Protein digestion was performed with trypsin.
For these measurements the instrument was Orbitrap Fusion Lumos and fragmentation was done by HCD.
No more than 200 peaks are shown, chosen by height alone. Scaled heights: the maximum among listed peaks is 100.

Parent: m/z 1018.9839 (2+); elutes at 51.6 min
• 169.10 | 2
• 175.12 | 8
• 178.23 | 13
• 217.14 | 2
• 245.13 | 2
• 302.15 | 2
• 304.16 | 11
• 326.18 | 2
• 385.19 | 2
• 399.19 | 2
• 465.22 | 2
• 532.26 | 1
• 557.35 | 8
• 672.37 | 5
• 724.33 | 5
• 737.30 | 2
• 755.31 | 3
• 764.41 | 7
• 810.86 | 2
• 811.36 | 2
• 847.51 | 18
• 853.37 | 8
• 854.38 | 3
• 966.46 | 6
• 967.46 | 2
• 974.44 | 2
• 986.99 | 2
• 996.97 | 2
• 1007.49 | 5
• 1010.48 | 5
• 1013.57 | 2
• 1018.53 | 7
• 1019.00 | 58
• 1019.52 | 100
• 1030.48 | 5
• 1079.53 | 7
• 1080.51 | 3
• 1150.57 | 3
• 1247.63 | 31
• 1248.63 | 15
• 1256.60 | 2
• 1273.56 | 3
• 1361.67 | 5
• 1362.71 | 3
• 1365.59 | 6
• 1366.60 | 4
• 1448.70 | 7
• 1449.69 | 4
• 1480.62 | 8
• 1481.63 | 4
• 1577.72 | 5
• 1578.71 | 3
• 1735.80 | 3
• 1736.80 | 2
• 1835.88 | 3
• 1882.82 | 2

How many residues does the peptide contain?
19 residues.

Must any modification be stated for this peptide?
Nope.

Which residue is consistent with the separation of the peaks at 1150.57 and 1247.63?
The difference is 97.06, which corresponds to proline (P), residue mass 97.05.

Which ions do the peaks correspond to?
175.12 = y1; 304.16 = y2; 724.33 = y6; 853.37 = y7; 966.46 = y8; 1079.53 = y9; 1150.57 = y10; 1247.63 = y11; 1361.67 = y12; 1448.70 = y13; 1577.72 = y14; 1735.80 = y16; 302.15 = b3; 1010.48 = prec-NH3++; 169.10 = int(PA); 854.38 = y7 M+1; 967.46 = y8 M+1; 1248.63 = y11 M+1; 1449.69 = y13 M+1; 1578.71 = y14 M+1; 1736.80 = y16 M+1

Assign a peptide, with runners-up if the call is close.
- GPFGTESNPALIESAFDER 99%

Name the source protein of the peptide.
Uncharacterized protein (I4F81_009473, A0ACC3CB18, Pyropia yezoensis), residues 114 to 132.

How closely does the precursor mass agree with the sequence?
The mass error is +2.2 ppm, as the calculated m/z is 1018.9816.

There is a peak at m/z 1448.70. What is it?
It is y13 at m/z 1448.70: the last 13 residues (SNPALIESAFDER), charge 1+.

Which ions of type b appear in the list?
b3.